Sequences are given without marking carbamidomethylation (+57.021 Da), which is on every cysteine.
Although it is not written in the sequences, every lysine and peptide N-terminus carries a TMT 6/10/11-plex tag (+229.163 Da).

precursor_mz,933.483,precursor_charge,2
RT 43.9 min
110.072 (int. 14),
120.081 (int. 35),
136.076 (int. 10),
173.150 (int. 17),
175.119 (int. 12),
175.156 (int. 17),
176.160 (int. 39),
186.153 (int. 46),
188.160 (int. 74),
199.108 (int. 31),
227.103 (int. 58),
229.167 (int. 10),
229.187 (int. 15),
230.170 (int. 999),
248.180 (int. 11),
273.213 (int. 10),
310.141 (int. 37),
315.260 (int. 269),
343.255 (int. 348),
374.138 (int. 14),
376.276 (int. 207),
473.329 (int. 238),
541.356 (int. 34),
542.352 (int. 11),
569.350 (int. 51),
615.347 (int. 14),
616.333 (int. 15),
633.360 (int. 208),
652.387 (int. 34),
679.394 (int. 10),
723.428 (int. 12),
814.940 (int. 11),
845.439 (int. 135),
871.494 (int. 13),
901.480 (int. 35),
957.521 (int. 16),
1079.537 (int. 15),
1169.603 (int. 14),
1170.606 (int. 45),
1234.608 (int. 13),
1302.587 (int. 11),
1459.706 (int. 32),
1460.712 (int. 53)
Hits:
* LPEM(ox)AFSPDCPK (prob. 99%)
Mods: oxidation on M4; Chemical formula: C77[13C]8H134N16[15N]2O24S2; Monoisotopic mass: 1864.9469 Da; Protein: Ubiquitin-like modifier-activating enzyme ATG7 (Atg7, Q9D906); Measured neutral mass: 1864.951 Da
Peaks accounted for: 120.081 [F immonium]; 199.108 [int. PE-CO]; 227.103 [int. PE]; 230.170 [intact tag]; 315.260 [a1]; 343.255 [b1]; 374.138 [int. PEM(ox)]; 376.276 [y1]; 473.329 [y2]; 541.356 [a3]; 569.350 [b3]; 615.347 [y3-H2O]; 616.333 [y3-NH3]; 633.360 [y3]; 652.387 [b4-CH4SO]; 723.428 [b5-CH4SO]; 845.439 [y5]; 901.480 [prec-CH4SO++]; 957.521 [b7-CH4SO]; 1079.537 [y7]; 1169.603 [b9-CH4SO]; 1459.706 [y11-CH4SO]; 1460.712 [y11-CH4SO isotope]

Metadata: Species: Mus musculus. Sample details: strain: C57BL/6 background; material: tibialis anterior muscle; health: mixed: healthy and Duchenne muscular dystrophy models; time: 80 weeks of age; multiplexed genotypes: wild type, mdx, mdx52 (3 mice each); fraction: IEF fraction 35. Digestion enzyme: trypsin. Which instrument and fragmentation? Q Exactive and HCD.